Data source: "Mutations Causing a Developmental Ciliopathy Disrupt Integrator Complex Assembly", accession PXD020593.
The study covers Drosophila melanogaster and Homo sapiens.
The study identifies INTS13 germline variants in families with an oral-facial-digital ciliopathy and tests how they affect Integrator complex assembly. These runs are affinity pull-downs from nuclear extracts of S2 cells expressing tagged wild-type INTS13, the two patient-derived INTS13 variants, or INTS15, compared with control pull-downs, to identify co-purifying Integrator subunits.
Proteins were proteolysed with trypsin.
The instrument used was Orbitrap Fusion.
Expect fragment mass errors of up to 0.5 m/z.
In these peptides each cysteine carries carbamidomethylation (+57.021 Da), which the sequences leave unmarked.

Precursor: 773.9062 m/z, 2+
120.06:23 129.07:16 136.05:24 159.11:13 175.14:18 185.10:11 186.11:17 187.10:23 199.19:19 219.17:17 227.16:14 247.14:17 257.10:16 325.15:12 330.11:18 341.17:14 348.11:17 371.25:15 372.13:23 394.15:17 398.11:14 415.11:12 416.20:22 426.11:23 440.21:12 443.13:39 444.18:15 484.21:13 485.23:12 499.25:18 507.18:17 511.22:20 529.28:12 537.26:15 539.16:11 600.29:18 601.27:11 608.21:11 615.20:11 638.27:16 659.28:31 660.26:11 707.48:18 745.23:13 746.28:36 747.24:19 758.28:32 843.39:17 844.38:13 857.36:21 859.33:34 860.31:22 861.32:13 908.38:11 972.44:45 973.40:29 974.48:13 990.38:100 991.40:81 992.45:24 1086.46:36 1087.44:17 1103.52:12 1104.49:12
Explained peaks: y1 175.14, y4 499.25, y5 659.28, y6 758.28, y7 857.36, y8 972.44, y9 1086.46, y10^2 600.29, b2 247.14, b3 348.11, b3-H2O 330.11, b4-H2O 443.13, a2 219.17, immonium F 120.06, b4-H2O M+1 444.18, y5 M+1 660.26, y8 M+1 973.40, y9 M+1 1087.44
Candidate: VFTINDVVCPLNR, probability 99%
Formula: C68H111N19O20S
Error: +0.3 ppm
Share of listed intensity explained: 32%
Bond coverage: 9 of 12
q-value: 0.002
Neutral mass: 1545.798 Da
Order not shown by the fragments: V1-F2, P10-N12